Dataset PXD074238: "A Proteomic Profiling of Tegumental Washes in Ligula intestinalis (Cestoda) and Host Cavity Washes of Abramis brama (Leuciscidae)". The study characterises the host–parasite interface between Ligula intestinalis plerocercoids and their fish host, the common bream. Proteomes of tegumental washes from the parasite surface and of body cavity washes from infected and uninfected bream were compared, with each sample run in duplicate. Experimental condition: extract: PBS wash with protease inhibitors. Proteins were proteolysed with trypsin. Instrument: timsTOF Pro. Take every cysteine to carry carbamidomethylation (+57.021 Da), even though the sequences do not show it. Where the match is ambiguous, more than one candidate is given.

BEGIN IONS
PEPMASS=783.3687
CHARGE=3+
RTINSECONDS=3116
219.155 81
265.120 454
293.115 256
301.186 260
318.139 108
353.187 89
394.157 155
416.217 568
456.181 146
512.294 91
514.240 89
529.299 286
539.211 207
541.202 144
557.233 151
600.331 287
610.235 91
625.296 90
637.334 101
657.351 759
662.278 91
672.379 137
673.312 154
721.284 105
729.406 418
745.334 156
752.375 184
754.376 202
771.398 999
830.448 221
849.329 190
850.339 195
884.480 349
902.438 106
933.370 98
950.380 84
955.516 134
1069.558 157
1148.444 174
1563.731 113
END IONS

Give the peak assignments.
265.12 = a2, 293.12 = b2, 301.19 = y3, 416.22 = y4, 456.18 = b3, 529.30 = y5, 539.21 = b4-H2O, 557.23 = b4, 600.33 = y6, 657.35 = y7, 754.38 = y8-NH3, 771.40 = y8, 849.33 = b6, 850.34 = b6 13C, 884.48 = y9, 950.38 = b7, 955.52 = y10, 1069.56 = y11, 1148.44 = b9-H2O

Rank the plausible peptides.
* YEYTYETESLNALNGAIN(+0.98)GPK (prob. 99%)